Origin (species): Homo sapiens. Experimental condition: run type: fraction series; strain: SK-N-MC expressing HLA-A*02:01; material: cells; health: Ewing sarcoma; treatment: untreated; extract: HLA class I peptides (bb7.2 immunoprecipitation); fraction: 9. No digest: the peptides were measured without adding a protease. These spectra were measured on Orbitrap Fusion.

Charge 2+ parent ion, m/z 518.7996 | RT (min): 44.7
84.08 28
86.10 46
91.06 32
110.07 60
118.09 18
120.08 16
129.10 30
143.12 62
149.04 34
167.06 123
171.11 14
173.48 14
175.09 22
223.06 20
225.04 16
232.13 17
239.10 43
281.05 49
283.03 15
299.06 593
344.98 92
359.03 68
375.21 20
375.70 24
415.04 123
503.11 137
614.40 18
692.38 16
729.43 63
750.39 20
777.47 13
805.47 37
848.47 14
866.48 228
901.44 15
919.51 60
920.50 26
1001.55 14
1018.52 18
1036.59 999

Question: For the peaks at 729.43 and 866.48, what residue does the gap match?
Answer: A difference of 137.05 is observed; it matches histidine (H), residue mass 137.06.

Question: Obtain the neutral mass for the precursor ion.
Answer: 1035.585 Da, where the mass equals 2 times (m/z − 1.00728).

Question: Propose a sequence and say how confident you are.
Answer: AVHDRLLNV
Confidence: high, 99%

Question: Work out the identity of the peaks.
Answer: 86.10 imm. L/I, 110.07 imm. H, 118.09 y1, 143.12 a2, 171.11 b2, 232.13 y2, 614.40 y5, 692.38 b6, 729.43 y6, 777.47 a7, 805.47 b7, 848.47 y7-H2O, 866.48 y7, 919.51 b8, 1036.59 precursor

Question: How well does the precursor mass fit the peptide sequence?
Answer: Theory gives m/z 518.7985; the error is then +2.0 ppm.